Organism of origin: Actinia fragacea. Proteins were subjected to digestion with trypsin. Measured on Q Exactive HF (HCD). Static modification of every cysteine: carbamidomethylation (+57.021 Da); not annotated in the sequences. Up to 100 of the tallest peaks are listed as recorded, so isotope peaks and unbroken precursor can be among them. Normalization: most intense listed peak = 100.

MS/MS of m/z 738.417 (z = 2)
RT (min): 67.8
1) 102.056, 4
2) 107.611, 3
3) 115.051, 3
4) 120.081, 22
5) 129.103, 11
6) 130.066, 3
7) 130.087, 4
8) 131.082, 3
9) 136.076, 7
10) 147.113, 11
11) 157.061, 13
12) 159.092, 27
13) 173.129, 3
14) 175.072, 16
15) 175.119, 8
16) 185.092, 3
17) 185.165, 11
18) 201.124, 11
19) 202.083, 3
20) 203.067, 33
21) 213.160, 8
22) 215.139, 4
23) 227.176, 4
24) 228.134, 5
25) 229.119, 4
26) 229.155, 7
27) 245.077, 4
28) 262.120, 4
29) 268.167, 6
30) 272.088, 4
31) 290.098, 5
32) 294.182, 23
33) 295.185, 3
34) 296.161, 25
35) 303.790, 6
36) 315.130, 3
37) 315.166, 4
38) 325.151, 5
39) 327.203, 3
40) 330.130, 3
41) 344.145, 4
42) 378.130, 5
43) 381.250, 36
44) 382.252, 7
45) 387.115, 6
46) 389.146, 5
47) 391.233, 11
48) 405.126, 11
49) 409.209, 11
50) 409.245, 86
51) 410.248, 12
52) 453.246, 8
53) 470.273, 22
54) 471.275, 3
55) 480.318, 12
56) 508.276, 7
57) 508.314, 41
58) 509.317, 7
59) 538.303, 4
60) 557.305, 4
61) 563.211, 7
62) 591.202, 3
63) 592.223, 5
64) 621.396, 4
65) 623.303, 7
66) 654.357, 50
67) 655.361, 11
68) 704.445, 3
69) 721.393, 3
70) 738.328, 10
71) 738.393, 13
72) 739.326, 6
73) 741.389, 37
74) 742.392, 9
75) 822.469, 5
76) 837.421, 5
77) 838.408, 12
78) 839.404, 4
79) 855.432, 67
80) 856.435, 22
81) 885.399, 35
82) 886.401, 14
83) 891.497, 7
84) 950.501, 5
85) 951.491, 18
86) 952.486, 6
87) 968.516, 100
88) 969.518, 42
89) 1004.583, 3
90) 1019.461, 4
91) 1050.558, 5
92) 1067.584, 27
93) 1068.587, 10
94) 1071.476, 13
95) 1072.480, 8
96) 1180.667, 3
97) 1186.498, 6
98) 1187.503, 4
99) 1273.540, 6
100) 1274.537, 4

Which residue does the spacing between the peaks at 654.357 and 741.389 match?
That is a gap of 87.032, so it matches serine (S) (residue mass 87.032).

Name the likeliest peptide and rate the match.
- [Gln->pyro-Glu]-QAILVLNSPSPPTR (confidence 0.99)

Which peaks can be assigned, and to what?
175.119 (y(1)) | 185.092 (int(SP)) | 185.165 (int(LV-CO)) | 202.083 (int(NS)) | 213.160 (int(LV)) | 227.176 (int(IL)) | 228.134 (int(LN)) | 268.167 (a(3)) | 296.161 (b(3)) | 315.166 (int(LNS)) | 327.203 (int(VLN)) | 381.250 (a(4)) | 382.252 (a(4) isotope) | 391.233 (b(4)-H2O) | 409.245 (b(4)) | 410.248 (b(4) isotope) | 453.246 (y(4)-NH3) | 470.273 (y(4)) | 471.275 (y(4) isotope) | 480.318 (a(5)) | 508.314 (b(5)) | 509.317 (b(5) isotope) | 557.305 (y(5)) | 621.396 (b(6)) | 654.357 (y(6)) | 655.361 (y(6) isotope) | 741.389 (y(7)) | 742.392 (y(7) isotope) | 822.469 (b(8)) | 837.421 (y(8)-H2O) | 838.408 (y(8)-NH3) | 839.404 (y(8)-NH3 isotope) | 855.432 (y(8)) | 856.435 (y(8) isotope) | 950.501 (y(9)-H2O) | 951.491 (y(9)-NH3) | 952.486 (y(9)-NH3 isotope) | 968.516 (y(9)) | 969.518 (y(9) isotope) | 1050.558 (y(10)-NH3) | 1067.584 (y(10)) | 1068.587 (y(10) isotope) | 1180.667 (y(11))